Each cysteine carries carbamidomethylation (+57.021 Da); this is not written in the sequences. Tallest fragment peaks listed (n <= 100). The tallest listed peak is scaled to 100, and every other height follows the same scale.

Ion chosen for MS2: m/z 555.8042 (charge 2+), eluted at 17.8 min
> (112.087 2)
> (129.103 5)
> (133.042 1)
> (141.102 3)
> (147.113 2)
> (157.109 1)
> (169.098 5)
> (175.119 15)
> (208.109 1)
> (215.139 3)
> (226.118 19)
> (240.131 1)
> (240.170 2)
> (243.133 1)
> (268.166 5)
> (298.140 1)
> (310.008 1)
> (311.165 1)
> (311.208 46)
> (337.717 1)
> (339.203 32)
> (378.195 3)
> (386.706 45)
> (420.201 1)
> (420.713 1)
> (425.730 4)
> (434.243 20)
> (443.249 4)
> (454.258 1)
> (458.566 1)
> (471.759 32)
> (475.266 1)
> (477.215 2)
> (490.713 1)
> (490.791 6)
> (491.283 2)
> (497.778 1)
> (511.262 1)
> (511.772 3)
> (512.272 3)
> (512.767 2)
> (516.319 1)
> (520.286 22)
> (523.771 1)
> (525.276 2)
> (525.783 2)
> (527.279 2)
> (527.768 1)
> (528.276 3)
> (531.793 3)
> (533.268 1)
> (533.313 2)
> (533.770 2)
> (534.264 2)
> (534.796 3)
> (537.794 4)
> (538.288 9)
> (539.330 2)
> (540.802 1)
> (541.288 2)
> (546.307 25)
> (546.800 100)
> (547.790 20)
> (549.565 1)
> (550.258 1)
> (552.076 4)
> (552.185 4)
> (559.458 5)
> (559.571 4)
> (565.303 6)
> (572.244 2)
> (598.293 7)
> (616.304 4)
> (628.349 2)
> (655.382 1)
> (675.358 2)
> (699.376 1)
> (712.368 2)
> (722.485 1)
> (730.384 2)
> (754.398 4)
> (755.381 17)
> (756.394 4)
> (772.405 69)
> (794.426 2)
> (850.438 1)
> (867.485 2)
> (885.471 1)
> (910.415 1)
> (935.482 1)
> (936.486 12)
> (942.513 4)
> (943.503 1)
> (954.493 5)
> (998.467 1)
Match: APGIPEAGSRR (99%)
Theoretical neutral mass: 1109.5942 Da; Precursor error: -0.3 ppm; Intensity explained: 76%; Cleavages seen: 7 of 10; Observed mass: 1109.594 Da; Stretches of unproven order: A7-R10
Annotation:
- 546.800: prec-H2O 2+
- 772.405: y7
- 311.208: a4
- 386.706: y7 2+
- 339.203: b4
- 471.759: y9 2+
- 546.307: y5
- 520.286: y10 2+
- 434.243: y8-H2O 2+
- 226.118: b3
- 755.381: y7-NH3
- 175.119: y1
- 936.486: b10
- 598.293: PEAGSR internal
- 565.303: b6
- 169.098: b2
- 268.166: PGI internal
- 443.249: y8 2+
- 754.398: y7-H2O
- 942.513: y9
- 512.272: y10-NH3 2+ M+1
- 511.772: y10-NH3 2+
- 378.195: y7-NH3 2+
- 141.102: a2
- 112.087: imm(R-NH3)
- 867.485: y8-H2O
- 675.358: y6
- 208.109: b3-H2O
- 298.140: PEA internal
- 157.109: y1-H2O

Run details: The sample: run type: standard. These are HCD spectra. Sample: chemically synthesised peptides.